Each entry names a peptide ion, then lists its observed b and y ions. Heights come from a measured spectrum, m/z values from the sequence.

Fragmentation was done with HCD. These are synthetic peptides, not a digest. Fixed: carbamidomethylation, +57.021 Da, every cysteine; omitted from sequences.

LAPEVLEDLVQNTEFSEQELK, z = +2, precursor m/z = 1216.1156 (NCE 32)
1352.633=100 (y11),
1451.701=82 (y12),
1224.574=78 (y10),
733.373=75 (y6),
510.292=62 (b5),
880.441=57 (y7),
1110.531=47 (y9),
867.446=42 (b8),
517.298=39 (y4),
1679.812=36 (y14),
1009.484=34 (y8),
1808.855=32 (y15),
1564.785=29 (y13),
646.341=28 (y5),
260.197=27 (y2),
980.530=27 (b9),
623.376=26 (b6),
1921.939=22 (y16),
411.224=21 (b4),
389.239=20 (y3),
1124.055=18 (y19(2+)),
752.419=17 (b7),
1079.598=14 (b10),
147.113=12 (y1),
185.128=7 (b2),
282.181=5 (b3),
1321.700=2 (b12)

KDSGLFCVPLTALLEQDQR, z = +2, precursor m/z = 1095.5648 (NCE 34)
1283.695=100 (y11),
303.178=72 (y2),
907.434=27 (b8),
501.267=18 (b5),
808.366=17 (b7),
244.129=16 (b2),
546.263=16 (y4),
648.335=15 (b6),
175.119=13 (y1),
788.390=13 (y6),
1073.559=12 (y9),
675.306=10 (y5),
972.511=10 (y8),
901.474=9 (y7),
1382.764=9 (y12),
331.161=5 (b3),
418.204=5 (y3),
388.183=3 (b4),
1186.643=3 (y10),
1542.794=3 (y13),
642.351=2 (y11(2+)),
1117.571=2 (b10),
930.488=1 (y16(2+))

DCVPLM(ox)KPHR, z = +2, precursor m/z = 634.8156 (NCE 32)
894.498=100 (y7),
276.065=79 (b2),
447.753=66 (y7(2+)),
175.119=23 (y1),
409.231=20 (y3),
497.287=11 (y8(2+)),
375.133=9 (b3),
684.361=9 (y5),
537.326=7 (y4),
797.445=6 (y6),
993.566=6 (y8),
577.302=4 (y9(2+)),
585.270=3 (b5),
472.186=2 (b4)

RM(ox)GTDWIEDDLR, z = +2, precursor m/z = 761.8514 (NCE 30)
288.203=100 (y2),
1235.500=19 (b10),
946.463=18 (y7),
403.230=13 (y3),
577.240=12 (b5),
175.119=9 (y1),
518.257=4 (y4),
1120.473=4 (b9),
763.319=2 (b6),
1005.446=2 (b8)

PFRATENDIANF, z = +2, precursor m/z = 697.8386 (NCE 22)
615.299=100 (b11(2+)),
1115.548=85 (b10),
280.129=65 (y2),
1044.511=62 (b9),
466.217=51 (b8(2+)),
558.278=47 (b10(2+)),
931.427=39 (b8),
522.759=36 (b9(2+)),
351.166=29 (y3),
166.086=8 (y1),
702.357=7 (b6),
816.400=7 (b7),
1229.591=6 (b11),
401.230=5 (b3),
464.250=5 (y4),
573.314=5 (b5),
472.267=3 (b4),
245.128=2 (b2),
693.320=2 (y6),
1150.549=2 (y10),
579.277=1 (y5)

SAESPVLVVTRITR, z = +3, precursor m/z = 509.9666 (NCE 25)
685.412=100 (y12(2+)),
620.890=61 (y11(2+)),
577.374=57 (y10(2+)),
159.076=20 (b2),
288.119=6 (b3),
479.314=5 (y8(2+)),
720.930=5 (y13(2+)),
375.151=4 (b4),
422.772=3 (y7(2+)),
528.848=3 (y9(2+)),
373.238=2 (y6(2+))

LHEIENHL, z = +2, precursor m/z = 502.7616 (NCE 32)
251.150=100 (b2),
446.220=93 (y7(2+)),
754.373=57 (y6),
380.193=37 (b3),
736.362=32 (b6),
269.161=27 (y2),
625.330=20 (y5),
132.102=17 (y1),
383.204=14 (y3),
437.214=13 (b7(2+)),
512.246=12 (y4),
622.320=9 (b5),
891.432=8 (y7)